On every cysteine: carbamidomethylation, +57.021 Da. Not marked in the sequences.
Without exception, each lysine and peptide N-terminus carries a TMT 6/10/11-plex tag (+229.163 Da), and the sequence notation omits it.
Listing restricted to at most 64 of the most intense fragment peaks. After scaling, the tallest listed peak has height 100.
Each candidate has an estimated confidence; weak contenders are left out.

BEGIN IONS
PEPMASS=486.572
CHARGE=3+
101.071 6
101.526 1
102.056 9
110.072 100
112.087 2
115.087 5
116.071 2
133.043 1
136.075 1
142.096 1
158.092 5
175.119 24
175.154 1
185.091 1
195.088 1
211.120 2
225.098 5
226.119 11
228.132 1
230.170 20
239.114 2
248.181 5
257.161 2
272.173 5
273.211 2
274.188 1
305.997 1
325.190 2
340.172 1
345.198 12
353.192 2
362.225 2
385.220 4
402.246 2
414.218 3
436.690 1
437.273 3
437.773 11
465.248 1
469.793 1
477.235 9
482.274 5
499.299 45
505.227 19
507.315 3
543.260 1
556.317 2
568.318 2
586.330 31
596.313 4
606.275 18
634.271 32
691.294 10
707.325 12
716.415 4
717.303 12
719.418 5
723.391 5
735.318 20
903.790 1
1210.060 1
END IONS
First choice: DCETHSPQVR
Match probability: 0.99
Molecular formula: C56[13C]4H97N18[15N]O21S | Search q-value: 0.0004 | Protein match: Dual specificity tyrosine-phosphorylation-regulated kinase 1A (DYRK1A, Q13627) | Observed mass: 1456.694 Da | Specificity: one end was not made by the enzyme | Residues whose order the peaks leave open: none
Peak labels: 175.119: y1, 274.188: y2, 402.246: y3, 499.299: y4, 586.330: y5, 723.391: y6, 345.198: b1, 505.227: b2, 634.271: b3, 735.318: b4, 436.690: b5++, 158.092: y1-NH3, 257.161: y2-NH3, 385.220: y3-NH3, 482.274: y4-NH3, 568.318: y5-H2O, 353.192: y6-H2O++, 717.303: b4-H2O, 606.275: a3, 707.325: a4, 185.091: int. SP, 211.120: int. TH-CO, 225.098: int. HS, 226.119: int. PQ, 228.132: int. QV, 239.114: int. TH, 325.190: int. PQV, 101.071: imm Q, 102.056: imm E, 110.072: imm H, 112.087: imm R-NH3, 133.043: imm C(cam), 230.170: cleaved tag

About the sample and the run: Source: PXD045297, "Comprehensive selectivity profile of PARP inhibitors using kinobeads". Species of origin: Homo sapiens. Conditions of this sample: material: lysate mix of HEK293, K-562, HepG2 cells and placenta; method: kinobeads pull-down, TMT labelled. The proteins were cleaved with trypsin.